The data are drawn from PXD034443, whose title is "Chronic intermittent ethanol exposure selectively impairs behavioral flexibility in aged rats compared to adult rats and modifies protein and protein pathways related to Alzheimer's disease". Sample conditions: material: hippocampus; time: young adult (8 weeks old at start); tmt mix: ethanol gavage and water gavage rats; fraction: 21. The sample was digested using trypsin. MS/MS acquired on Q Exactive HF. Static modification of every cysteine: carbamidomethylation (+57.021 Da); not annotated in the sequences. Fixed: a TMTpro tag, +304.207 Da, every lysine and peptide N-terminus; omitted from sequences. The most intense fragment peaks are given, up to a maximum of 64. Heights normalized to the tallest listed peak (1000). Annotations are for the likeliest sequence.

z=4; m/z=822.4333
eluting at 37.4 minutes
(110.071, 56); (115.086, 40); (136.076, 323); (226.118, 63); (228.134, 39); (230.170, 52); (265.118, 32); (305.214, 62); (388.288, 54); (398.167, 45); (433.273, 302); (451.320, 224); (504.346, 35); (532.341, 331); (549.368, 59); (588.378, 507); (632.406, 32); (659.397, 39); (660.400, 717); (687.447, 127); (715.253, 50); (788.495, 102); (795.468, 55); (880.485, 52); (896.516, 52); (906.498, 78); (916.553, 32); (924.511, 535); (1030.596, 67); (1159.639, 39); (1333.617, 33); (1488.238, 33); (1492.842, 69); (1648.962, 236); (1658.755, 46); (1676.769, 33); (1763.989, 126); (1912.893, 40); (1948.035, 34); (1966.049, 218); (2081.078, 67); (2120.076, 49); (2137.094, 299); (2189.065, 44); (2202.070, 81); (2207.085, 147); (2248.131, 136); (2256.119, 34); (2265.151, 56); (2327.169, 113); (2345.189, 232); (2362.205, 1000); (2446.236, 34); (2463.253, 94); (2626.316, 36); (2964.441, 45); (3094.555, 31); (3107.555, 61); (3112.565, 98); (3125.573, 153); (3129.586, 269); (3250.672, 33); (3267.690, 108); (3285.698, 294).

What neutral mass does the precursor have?
Using (m/z − 1.00728) × 4, the mass is 3285.704 Da.

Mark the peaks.
y(1)+ +K (451.320), y(2)+ +H (588.378), y(3)+ +V (687.447), y(4)+ +T (788.495), y(5)+ +Q (916.553), y(6)+ +N (1030.596), y(7)+ +E (1159.639), y(9)+ +GK (1648.962), y(10)+ +D (1763.989), y(12)+ +SD (1966.049), y(13)+ +D (2081.078), b(1)+ +Q (433.273), b(2)+ +V (532.341), b(3)+ +Q (660.400), b(5)+ +YT (924.511), y(12)-H2O+ (1948.035), y(14)-H2O+ (2120.076), y(15)-H2O+ (2248.131), y(16)-H2O+ (2345.189), y(17)-H2O+ (2446.236), b(5)-H2O+ (906.498), a(2)+ (504.346), a(3)+ (632.406), a(5)+ (896.516), int. PQ (226.118), int. VQ (228.134), int. YT (265.118), int. PQGD (398.167), immonium H (110.071), immonium Y (136.076), whole tag (305.214)

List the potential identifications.
QVQYTPQGDSDDGKENQTVHK
Conf.: 99%

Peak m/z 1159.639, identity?
Identity of m/z 1159.639: y(7)+ - the last 7 residues (ENQTVHK), charge 1+.

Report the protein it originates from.
Glutaminase kidney isoform, mitochondrial (Gls, P13264), residues 648 to 668.

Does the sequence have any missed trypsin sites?
1 missed, following K14.

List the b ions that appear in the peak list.
b1, b2, b3 and b5.